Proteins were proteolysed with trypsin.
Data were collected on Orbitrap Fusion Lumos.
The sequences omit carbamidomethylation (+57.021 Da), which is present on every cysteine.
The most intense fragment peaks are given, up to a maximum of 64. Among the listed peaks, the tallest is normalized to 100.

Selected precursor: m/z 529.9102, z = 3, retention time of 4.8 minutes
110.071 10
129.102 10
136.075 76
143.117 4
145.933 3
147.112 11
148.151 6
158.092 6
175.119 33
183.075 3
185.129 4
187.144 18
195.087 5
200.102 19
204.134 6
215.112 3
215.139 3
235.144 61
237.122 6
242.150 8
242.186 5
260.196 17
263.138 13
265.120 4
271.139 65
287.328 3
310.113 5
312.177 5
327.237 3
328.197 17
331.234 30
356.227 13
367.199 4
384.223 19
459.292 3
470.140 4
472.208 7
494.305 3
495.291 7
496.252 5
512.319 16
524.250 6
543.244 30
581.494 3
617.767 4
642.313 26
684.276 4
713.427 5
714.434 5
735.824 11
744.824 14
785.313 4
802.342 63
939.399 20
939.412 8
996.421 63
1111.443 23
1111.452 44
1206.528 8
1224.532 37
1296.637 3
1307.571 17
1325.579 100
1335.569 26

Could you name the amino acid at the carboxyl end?
The residue is arginine (R).

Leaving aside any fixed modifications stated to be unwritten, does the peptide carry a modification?
No modifications to list.

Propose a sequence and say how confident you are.
VYTLDGHCVACHR
Chance of being right: 0.99

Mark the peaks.
110.071 is H immonium, 136.075 is Y immonium, 158.092 is y1-NH3, 175.119 is y1, 187.144 is int(TL-CO), 195.087 is int(GH), 215.139 is int(TL), 235.144 is a2, 237.122 is int(YT-CO), 263.138 is b2, 265.120 is int(YT), 310.113 is int(DGH), 312.177 is y2, 470.140 is int(DGHC), 472.208 is y3, 543.244 is y4, 642.313 is y5, 735.824 is y12-H2O++, 744.824 is y12++, 785.313 is y6-NH3, 802.342 is y6, 939.399 is y7, 996.421 is y8, 1111.452 is y9, 1206.528 is y10-H2O, 1224.532 is y10, 1307.571 is y11-H2O, 1325.579 is y11

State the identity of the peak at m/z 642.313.
m/z 642.313, ion y5, the last 5 residues (VACHR), charge 1+.